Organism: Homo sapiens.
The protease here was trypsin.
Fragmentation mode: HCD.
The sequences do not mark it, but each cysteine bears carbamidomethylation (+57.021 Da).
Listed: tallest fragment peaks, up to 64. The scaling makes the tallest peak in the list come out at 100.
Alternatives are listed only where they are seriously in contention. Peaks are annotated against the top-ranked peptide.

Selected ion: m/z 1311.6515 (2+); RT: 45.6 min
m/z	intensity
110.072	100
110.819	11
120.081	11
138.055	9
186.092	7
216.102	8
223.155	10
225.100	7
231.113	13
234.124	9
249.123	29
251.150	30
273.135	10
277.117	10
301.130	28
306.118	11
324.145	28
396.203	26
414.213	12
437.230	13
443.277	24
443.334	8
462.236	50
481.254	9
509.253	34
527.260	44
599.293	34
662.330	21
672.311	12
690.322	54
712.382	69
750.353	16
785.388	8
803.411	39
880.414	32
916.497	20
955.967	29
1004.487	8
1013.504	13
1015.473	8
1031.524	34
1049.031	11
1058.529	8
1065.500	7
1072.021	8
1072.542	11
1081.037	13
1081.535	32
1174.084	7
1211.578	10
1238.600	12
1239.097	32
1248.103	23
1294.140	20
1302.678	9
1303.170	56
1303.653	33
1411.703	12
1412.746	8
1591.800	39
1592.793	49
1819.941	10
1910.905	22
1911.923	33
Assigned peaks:
462.236 → y(3)
599.293 → y(4)
712.382 → y(5)
1015.473 → y(8)
1211.578 → y(10)
1591.800 → y(13)
277.117 → b(2)
527.260 → b(4)
690.322 → b(5)
803.411 → b(6)
916.497 → b(7)
1031.524 → b(8)
1411.703 → b(11)
1910.905 → b(16)
955.967 → b(16)^2
1081.037 → b(18)^2
1174.084 → b(19)^2
1238.600 → b(20)^2
509.253 → b(4)-18
672.311 → b(5)-18
785.388 → b(6)-18
1013.504 → b(8)-18
1072.021 → b(18)-18^2
1072.542 → b(18)-17^2
249.123 → a(2)
662.330 → a(5)
223.155 → internal-IH-28
225.100 → internal-SH
251.150 → internal-IH
273.135 → internal-HY-28
301.130 → internal-HY
324.145 → internal-HW
414.213 → internal-IHY
437.230 → internal-IHW
110.072 → imm. H
120.081 → imm. F
1081.535 → b(18)^2+i
1239.097 → b(20)^2+i
1592.793 → y(13)+i
1911.923 → b(16)+i
Likeliest peptide: EFIHYLLDSHRPVGMDIHWEK
Certainty: 99%
Modifications: none; Formula: C121H176N32O32S; Share of listed intensity explained: 74%; Source protein: Carbohydrate sulfotransferase 9 (CHST9, Q7L1S5); Residues: 332-352; Taxon: Homo sapiens